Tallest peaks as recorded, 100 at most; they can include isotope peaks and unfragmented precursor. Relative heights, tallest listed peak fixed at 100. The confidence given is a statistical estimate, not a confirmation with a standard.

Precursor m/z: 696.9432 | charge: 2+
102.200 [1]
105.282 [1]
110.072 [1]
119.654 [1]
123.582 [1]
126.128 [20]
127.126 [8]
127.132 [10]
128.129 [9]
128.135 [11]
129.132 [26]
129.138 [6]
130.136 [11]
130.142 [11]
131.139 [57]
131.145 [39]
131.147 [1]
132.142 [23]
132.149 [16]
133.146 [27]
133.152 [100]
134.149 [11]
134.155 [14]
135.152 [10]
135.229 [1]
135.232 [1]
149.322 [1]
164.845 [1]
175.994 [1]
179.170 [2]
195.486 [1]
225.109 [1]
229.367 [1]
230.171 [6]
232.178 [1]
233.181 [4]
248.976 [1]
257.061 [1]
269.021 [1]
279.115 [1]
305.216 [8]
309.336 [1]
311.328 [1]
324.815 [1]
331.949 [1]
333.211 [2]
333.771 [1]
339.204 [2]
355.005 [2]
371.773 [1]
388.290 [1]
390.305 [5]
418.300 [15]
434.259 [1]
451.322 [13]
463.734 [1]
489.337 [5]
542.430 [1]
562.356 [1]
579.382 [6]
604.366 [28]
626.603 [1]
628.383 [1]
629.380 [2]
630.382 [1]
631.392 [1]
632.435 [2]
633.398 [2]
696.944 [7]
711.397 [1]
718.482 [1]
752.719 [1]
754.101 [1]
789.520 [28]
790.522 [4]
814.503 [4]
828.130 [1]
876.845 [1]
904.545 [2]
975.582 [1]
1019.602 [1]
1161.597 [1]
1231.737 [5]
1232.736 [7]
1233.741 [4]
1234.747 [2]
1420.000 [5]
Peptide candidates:
1. [+304.2071]-LADPLQK[+304.2071] - strong, 95%
Calculated monoisotopic mass: 1391.8633 Da | Bond coverage: 5 of 6 | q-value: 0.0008 | Protein match: Dynein regulatory complex subunit 4 (Gas8, Q60779) | Residues: 279-285 | Protein's organism: Mus musculus
Ion assignments:
y1 451.322
y2 579.382
y4 789.520
y5 904.545
y6 975.582
b1 418.300
b2 489.337
b3 604.366
b5 814.503
y2-NH3 562.356
a1 390.305
prec++ 696.944
internal-PLQ 339.204
tag ion 305.216
reporter 126.128
reporter 127.126
reporter 127.132
reporter 128.129
reporter 128.135
reporter 129.132
reporter 129.138
reporter 130.136
reporter 130.142
reporter 131.139
reporter 131.145
reporter 131.147
reporter 132.142
reporter 132.149
reporter 133.146
reporter 133.152
reporter 134.149
reporter 134.155
reporter 135.152
y4 isotope 790.522

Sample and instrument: The sample under study is from Mus musculus. The sample: run type: fraction series; material: white adipose tissue; fraction: basic pH reverse phase fraction 34. The peptides result from digestion with trypsin. Recorded with HCD fragmentation (instrument: Q Exactive HF).